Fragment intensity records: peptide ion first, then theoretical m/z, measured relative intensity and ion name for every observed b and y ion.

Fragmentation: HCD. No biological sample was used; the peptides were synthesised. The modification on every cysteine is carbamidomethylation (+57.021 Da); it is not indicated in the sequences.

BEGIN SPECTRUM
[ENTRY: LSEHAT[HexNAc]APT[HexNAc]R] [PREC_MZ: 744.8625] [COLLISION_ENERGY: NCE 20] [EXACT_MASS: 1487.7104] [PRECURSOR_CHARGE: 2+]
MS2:
576.299, 100% (y_3)
538.262, 72% (b_5)
580.283, 67% (y_7++)
951.463, 57% (y_5)
467.225, 56% (b_4)
647.336, 46% (y_4)
1022.500, 46% (y_6)
913.426, 44% (b_7)
644.804, 25% (y_8++)
688.320, 14% (y_9++)
842.389, 14% (b_6)
175.119, 9% (y_1)
END SPECTRUM

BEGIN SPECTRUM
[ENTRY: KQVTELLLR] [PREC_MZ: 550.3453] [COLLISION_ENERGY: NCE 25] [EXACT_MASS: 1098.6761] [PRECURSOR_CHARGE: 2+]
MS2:
971.588, 100% (y_8)
843.530, 98% (y_7)
744.461, 52% (y_6)
356.229, 21% (b_3)
486.298, 17% (y_8++)
514.371, 15% (y_4)
257.161, 13% (b_2)
175.119, 12% (y_1)
643.414, 10% (y_5)
401.287, 8% (y_3)
288.203, 5% (y_2)
457.277, 4% (b_4)
586.320, 4% (b_5)
812.488, 4% (b_7)
925.572, 4% (b_8)
372.734, 3% (y_6++)
699.404, 3% (b_6)
END SPECTRUM

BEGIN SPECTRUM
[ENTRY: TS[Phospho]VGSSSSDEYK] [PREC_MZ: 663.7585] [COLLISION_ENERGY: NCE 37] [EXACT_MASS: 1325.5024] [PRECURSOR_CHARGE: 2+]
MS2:
959.395, 100% (y_9)
815.342, 31% (y_7)
310.176, 28% (y_2)
902.374, 27% (y_8)
728.310, 23% (y_6)
147.113, 19% (y_1)
641.278, 13% (y_5)
439.219, 12% (y_3)
554.246, 9% (y_4)
269.053, 6% (b_2)
1058.464, 6% (y_10)
END SPECTRUM

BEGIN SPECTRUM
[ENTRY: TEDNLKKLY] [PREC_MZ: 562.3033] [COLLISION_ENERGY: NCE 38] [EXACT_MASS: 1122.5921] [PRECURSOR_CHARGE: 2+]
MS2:
231.098, 100% (b_2)
182.081, 84% (y_1)
423.260, 53% (y_3)
551.355, 44% (y_4)
460.167, 33% (b_4)
346.124, 32% (b_3)
295.165, 26% (y_2)
573.251, 23% (b_5)
893.509, 18% (y_7)
447.258, 16% (y_7++)
829.441, 14% (b_7)
664.439, 12% (y_5)
778.482, 10% (y_6)
942.525, 10% (b_8)
511.779, 9% (y_8++)
471.766, 8% (b_8++)
389.745, 6% (y_6++)
701.346, 4% (b_6)
1022.552, 3% (y_8)
END SPECTRUM

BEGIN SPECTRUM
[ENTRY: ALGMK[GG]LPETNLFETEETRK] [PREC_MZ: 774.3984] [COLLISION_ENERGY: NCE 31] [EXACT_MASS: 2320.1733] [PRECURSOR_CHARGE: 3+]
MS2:
797.391, 100% (y_13++)
1039.505, 54% (y_8)
853.933, 49% (y_14++)
892.437, 49% (y_7)
763.394, 33% (y_6)
1040.523, 28% (y_16++)
242.150, 27% (b_3)
185.128, 21% (b_2)
975.002, 20% (y_15++)
147.113, 19% (y_1)
728.412, 19% (b_6)
520.256, 12% (y_8++)
684.344, 12% (y_11++)
615.328, 11% (b_5)
662.347, 11% (y_5)
1069.033, 10% (y_17++)
533.304, 9% (y_4)
404.262, 8% (y_3)
1266.632, 8% (y_10)
1169.598, 7% (b_10)
END SPECTRUM

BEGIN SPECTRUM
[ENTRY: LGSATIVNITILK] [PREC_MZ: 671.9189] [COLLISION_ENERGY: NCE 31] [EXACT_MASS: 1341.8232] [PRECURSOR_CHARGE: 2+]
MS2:
800.524, 100% (y_7)
1014.656, 82% (y_9)
913.608, 58% (y_8)
701.456, 39% (y_6)
258.145, 32% (b_3)
171.113, 31% (b_2)
260.197, 27% (y_2)
474.329, 25% (y_4)
373.281, 20% (y_3)
147.113, 19% (y_1)
1229.746, 16% (y_12)
1085.693, 13% (y_10)
329.182, 11% (b_4)
430.230, 9% (b_5)
1172.725, 9% (y_11)
587.413, 7% (y_5)
642.382, 5% (b_7)
543.314, 3% (b_6)
756.425, 2% (b_8)
869.509, 2% (b_9)
END SPECTRUM

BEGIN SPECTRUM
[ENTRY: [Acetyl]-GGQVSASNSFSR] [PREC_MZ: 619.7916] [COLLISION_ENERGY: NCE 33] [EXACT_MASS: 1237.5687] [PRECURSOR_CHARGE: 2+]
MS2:
285.119, 100% (b_3)
855.396, 65% (y_8)
157.061, 39% (b_2)
175.119, 28% (y_1)
697.326, 25% (y_6)
384.188, 22% (b_4)
768.363, 20% (y_7)
954.464, 12% (y_9)
262.151, 9% (y_2)
496.251, 6% (y_4)
610.294, 6% (y_5)
409.219, 5% (y_3)
471.220, 3% (b_5)
END SPECTRUM

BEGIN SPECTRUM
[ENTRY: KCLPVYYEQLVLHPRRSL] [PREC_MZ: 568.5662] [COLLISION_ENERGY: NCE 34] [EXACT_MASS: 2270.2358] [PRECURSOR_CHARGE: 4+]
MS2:
674.396, 100% (y_11++)
609.875, 93% (y_10++)
755.928, 61% (y_12++)
545.846, 59% (y_9++)
489.304, 50% (y_8++)
598.338, 50% (b_5)
761.401, 33% (b_6)
402.217, 25% (b_3)
837.460, 22% (y_13++)
439.770, 15% (y_7++)
499.270, 12% (b_4)
383.228, 10% (y_6++)
110.071, 5% (H immonium)
924.465, 5% (b_7)
289.133, 3% (b_2)
375.235, 3% (y_3)
628.389, 3% (y_5)
132.102, 2% (y_1)
314.698, 2% (y_5++)
381.204, 2% (b_6++)
504.288, 2% (y_12+++)
1053.507, 2% (b_8)
250.138, 1% (b_4++)
462.736, 1% (b_7++)
765.448, 1% (y_6)
886.994, 1% (y_14++)
1181.566, 1% (b_9)
END SPECTRUM

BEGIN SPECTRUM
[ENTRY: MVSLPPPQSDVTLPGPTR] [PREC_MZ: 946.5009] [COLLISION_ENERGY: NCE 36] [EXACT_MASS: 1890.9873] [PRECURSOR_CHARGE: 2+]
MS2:
682.862, 100% (y_13++)
1461.770, 82% (y_14)
1267.664, 60% (y_12)
1364.717, 44% (y_13)
527.294, 41% (y_5)
840.494, 38% (y_8)
1042.553, 35% (y_10)
231.116, 32% (b_2)
318.148, 28% (b_3)
731.388, 25% (y_14++)
175.119, 17% (y_1)
634.336, 16% (y_12++)
955.521, 16% (y_9)
1462.761, 10% (b_14)
END SPECTRUM

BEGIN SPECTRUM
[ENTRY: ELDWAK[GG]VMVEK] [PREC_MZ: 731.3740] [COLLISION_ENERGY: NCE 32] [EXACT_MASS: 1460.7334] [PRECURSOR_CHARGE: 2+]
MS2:
918.508, 100% (y_7)
847.471, 68% (y_6)
1219.614, 44% (y_9)
506.264, 43% (y_4)
605.333, 43% (y_5)
243.134, 40% (b_2)
1104.587, 37% (y_8)
375.224, 35% (y_3)
147.113, 31% (y_1)
276.155, 27% (y_2)
552.797, 22% (y_8++)
358.161, 20% (b_3)
END SPECTRUM